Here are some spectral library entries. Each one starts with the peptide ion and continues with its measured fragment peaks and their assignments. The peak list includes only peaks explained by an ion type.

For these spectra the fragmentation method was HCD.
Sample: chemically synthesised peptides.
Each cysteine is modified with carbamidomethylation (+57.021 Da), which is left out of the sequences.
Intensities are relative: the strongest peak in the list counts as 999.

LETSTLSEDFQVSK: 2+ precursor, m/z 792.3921
147.11 <46> y1
215.14 <340> a2
234.14 <217> y2
243.13 <505> b2
326.17 <45> b3-H2O
333.21 <108> y3
344.18 <183> b3
413.20 <75> b4-H2O
461.27 <83> y4
514.25 <137> b5-H2O
532.26 <56> b5
568.28 <142> y10-H2O^2+
608.34 <115> y5
627.33 <74> b6-H2O
645.34 <43> b6
662.32 <47> y12-H2O^2+
671.33 <47> y12^2+
723.37 <144> y6
783.39 <236> prec-H2O^2+
852.41 <229> y7
921.43 <35> y8-H2O
939.44 <999> y8
1052.52 <475> y9
1153.57 <292> y10
1240.60 <300> y11
1323.64 <35> y12-H2O
1341.65 <458> y12
Confidence: confident

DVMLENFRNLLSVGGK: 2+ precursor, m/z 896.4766
104.05 <227> M immonium
120.08 <108> F immonium
129.10 <561> y1-H2O
130.09 <256> y1-NH3
147.11 <366> y1
186.12 <135> y2-H2O
187.11 <893> a2
204.13 <421> y2
215.10 <772> b2
261.16 <999> y3
346.14 <420> b3
360.23 <276> y4
447.26 <305> y5
887.47 <80> prec-H2O^2+
1005.48 <105> b8
1090.63 <85> y10
1091.53 <74> a9
1119.53 <176> b9
1232.60 <137> b10
1317.70 <232> a11
1333.72 <256> y12
1345.69 <79> b11
1414.71 <102> b12-H2O
1432.72 <128> b12
1446.81 <198> y13
1577.84 <78> y14
Confidence: confident

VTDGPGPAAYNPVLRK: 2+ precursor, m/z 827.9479
127.09 <325> internal GP-CO
129.10 <248> y1-H2O
141.10 <142> internal PA-CO
155.08 <445> internal GP
169.10 <233> internal PA
173.13 <203> a2
201.12 <142> b2
212.10 <184> internal NP
226.12 <148> internal GPA
240.13 <288> internal PAA
252.13 <140> internal PGP
303.21 <217> y2
311.17 <132> internal NPV
323.17 <224> internal PGPA
399.27 <185> y3-NH3
416.30 <150> y3
509.23 <181> b6-H2O
564.83 <199> y10^2+
595.39 <318> y5-NH3
612.42 <846> y5
709.44 <184> y6-NH3
726.46 <526> y6
889.53 <762> y7
960.56 <758> y8
1031.60 <382> y9
1128.65 <999> y10
1185.67 <766> y11
1282.72 <210> y12
1339.75 <211> y13
Confidence: confident